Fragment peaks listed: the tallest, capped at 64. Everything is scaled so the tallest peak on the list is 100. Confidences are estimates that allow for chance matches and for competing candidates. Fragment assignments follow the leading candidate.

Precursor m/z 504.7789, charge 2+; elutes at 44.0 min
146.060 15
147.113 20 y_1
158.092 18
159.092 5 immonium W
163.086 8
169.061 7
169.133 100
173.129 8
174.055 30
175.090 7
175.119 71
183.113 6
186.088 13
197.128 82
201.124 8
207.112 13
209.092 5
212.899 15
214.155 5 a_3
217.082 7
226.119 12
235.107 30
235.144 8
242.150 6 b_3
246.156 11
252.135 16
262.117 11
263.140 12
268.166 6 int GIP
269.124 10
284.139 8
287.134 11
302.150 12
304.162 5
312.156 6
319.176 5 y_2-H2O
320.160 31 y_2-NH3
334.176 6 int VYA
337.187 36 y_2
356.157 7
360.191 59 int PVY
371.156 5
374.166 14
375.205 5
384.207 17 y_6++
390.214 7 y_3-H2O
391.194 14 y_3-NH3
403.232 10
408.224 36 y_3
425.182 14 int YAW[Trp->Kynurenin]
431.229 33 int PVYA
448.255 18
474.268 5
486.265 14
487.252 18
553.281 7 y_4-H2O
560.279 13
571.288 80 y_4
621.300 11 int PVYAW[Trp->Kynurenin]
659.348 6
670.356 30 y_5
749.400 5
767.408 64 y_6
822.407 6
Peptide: AGIPVYAW[Trp->Kynurenin]K, 0.90
Modifications: oxidation to kynurenine on W8
Elemental formula: C49H73N11O12
Theoretical neutral mass: 1007.5440 Da
Mass error: -0.8 ppm
Cleavages seen: 6 of 8
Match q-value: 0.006
Protein match: Adenosylhomocysteinase (AHCY, P23526)
Protein positions: 95-103
Taxon: Homo sapiens

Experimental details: organism=Homo sapiens. The sample: strain: A549; material: cells; extract: streptavidin pull-down of biotinylated proteins. enzyme=trypsin. Instrument and fragmentation method: Q Exactive HF, HCD.